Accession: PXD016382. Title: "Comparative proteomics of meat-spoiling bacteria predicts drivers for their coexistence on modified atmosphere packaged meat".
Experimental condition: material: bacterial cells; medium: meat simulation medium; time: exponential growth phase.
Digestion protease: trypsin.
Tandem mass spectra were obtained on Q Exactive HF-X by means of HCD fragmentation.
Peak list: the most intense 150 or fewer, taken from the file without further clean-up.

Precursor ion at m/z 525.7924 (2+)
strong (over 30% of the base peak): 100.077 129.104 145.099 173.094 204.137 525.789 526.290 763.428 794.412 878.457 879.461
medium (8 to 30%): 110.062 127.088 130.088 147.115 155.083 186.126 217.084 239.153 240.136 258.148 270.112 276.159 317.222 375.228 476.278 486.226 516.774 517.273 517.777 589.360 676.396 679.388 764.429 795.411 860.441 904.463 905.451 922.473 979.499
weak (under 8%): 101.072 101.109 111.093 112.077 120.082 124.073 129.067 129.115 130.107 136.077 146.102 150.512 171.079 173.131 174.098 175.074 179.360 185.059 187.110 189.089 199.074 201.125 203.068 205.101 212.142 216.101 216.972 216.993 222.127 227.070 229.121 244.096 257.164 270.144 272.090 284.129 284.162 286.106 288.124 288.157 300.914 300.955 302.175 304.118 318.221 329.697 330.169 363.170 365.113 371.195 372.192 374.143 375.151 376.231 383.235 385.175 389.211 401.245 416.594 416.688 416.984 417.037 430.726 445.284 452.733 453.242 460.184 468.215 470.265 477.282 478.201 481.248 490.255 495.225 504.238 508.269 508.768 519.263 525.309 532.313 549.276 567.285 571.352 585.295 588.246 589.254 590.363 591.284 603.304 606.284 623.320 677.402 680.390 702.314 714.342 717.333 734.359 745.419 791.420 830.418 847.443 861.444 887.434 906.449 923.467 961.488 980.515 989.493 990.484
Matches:
- KQDFSQLGK (0.90)
PTMs: none; Chemical formula: C46H75N13O15; Precursor mass error: +18.7 ppm; Backbone bonds with an ion: 8 of 8; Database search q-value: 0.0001; Precursor neutral mass: 1049.570 Da
Assignments: 147.12 = y1 | 204.14 = y2 | 317.22 = y3 | 445.28 = y4 | 532.31 = y5 | 679.39 = y6 | 794.41 = y7 | 922.47 = y8 | 257.16 = b2 | 372.19 = b3 | 519.26 = b4 | 734.36 = b6 | 847.44 = b7 | 904.46 = b8 | 452.73 = b8++ | 129.10 = y1-H2O | 130.09 = y1-NH3 | 186.13 = y2-H2O | 187.11 = y2-NH3 | 258.15 = y5-NH3++ | 905.45 = y8-NH3 | 239.15 = b2-H2O | 240.14 = b2-NH3 | 717.33 = b6-NH3 | 830.42 = b7-NH3 | 887.43 = b8-NH3 | 101.11 = a1 | 517.27 = parent-NH3++ | 525.79 = parent++ | 363.17 = internal FSQ | 478.20 = internal QDFS | 101.07 = imm(Q) | 120.08 = imm(F) | 130.11 = y1-H2O 13C | 517.78 = parent-NH3++ 13C | 526.29 = parent++ 13C | 680.39 = y6 13C | 795.41 = y7 13C | 906.45 = y8-NH3 13C
Likely interfering peptide: ATDSSLTVEK, charge 2, m/z 525.78; its peaks: 173.09 = b2 | 276.16 = y2 | 288.12 = b3 | 375.23 = y3 | 476.28 = y4 | 589.36 = y5 | 676.40 = y6 | 763.43 = y7 | 878.46 = y8 | 979.50 = y9